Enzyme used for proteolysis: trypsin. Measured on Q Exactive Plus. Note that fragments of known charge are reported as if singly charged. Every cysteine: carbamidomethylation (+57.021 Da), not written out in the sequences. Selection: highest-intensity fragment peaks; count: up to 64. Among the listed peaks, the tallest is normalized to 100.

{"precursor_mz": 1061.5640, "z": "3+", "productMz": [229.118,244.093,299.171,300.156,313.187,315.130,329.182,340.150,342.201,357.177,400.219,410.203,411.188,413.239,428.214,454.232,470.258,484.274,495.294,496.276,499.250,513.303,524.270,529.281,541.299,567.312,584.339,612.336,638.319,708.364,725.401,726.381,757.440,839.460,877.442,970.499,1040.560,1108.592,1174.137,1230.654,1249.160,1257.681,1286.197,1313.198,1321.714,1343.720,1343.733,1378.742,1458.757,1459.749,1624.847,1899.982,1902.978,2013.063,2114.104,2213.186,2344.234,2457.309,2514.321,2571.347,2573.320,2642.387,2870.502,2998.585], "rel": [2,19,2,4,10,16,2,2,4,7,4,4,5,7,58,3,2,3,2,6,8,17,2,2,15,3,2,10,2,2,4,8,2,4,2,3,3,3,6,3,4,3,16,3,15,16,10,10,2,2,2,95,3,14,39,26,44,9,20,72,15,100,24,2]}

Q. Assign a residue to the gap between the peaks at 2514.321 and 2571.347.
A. A difference of 57.026 is observed; it matches glycine (G), residue mass 57.021.

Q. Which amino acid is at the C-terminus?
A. Lysine, written K.

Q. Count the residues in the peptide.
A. 30 residues in total.

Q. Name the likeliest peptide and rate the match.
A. LAQDIAGGLMVTLPSEKDFRGPETGPLLEK - almost certain, 99%

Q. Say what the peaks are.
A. 2642.387: y25, 1899.982: y17, 2571.347: y24, 428.214: b4, 2344.234: y21, 2114.104: y19, 2213.186: y20, 2870.502: y27, 2514.321: y23, 244.093: int. QD, 513.303: a5, 315.130: int. AQD, 1321.714: y25 2+, 541.299: b5, 2013.063: y18, 313.187: b3, 612.336: b6, 1343.733: y12, 2457.309: y22, 726.381: b8, 357.177: int. QDI, 411.188: b4-NH3, 400.219: a4, 300.156: int. DIA, 839.460: b9, 1249.160: y23-NH3 2+, 410.203: b4-H2O, 1313.198: y25-NH3 2+, 1257.681: y23 2+, 1040.560: y10, 970.499: b10, 708.364: b8-H2O, 524.270: b5-NH3, 1459.749: y13 isotope, 229.118: int. DI, 2998.585: y28, 757.440: y7, 584.339: a6, 299.171: int. IAGG, 1458.757: y13

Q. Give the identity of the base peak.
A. The peak at m/z 2642.387 is y25: the last 25 residues (AGGLMVTLPSEKDFRGPETGPLLEK), charge 1+.

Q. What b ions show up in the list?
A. b3, b4, b5, b6, b8, b9 and b10.

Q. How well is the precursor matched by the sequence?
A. Compared with the calculated m/z (1061.5637), the error amounts to +0.3 ppm.